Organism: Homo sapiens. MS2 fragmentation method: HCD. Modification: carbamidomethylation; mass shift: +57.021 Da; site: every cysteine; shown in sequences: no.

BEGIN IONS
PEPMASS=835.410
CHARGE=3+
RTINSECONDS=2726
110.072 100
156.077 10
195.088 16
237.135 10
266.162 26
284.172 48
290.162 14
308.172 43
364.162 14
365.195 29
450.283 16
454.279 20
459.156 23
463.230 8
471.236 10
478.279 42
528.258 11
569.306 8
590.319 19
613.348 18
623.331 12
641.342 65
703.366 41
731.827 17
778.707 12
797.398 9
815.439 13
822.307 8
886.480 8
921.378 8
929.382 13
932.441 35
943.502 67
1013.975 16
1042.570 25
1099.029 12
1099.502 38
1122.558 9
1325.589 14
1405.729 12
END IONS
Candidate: LGHGLYPDMDPEHVGAFVDAVHK (0.99)
Modifications: none | Elemental formula: C113H166N30O33S | Theoretical neutral mass: 2503.1954 Da | Share of listed intensity explained: 89% | Source protein: Uroporphyrinogen decarboxylase (UROD, P06132) | Taxon: Homo sapiens | Observed mass: 2503.208 Da
Interpreted peaks:
* 110.072 = immonium H
* 943.502 = y9
* 641.342 = b6
* 284.172 = y2
* 308.172 = b3
* 478.279 = b5
* 703.366 = y13++
* 932.441 = y17++
* 365.195 = b4
* 266.162 = y2-H2O
* 1042.570 = y10
* 459.156 = PDMD internal
* 454.279 = y4
* 590.319 = y11++
* 613.348 = a6
* 731.827 = b13++
* 1013.975 = y18++
* 195.088 = GH internal
* 450.283 = a5
* 364.162 = PEH internal
* 290.162 = b3-H2O
* 1325.589 = b12
* 815.439 = y7
* 1099.029 = y20++
* 1405.729 = y13
* 778.707 = y21+++
* 623.331 = b6-H2O
* 237.135 = HV internal
* 471.236 = HGLY internal
* 569.306 = y5
* 886.480 = y8
* 463.230 = PEHV internal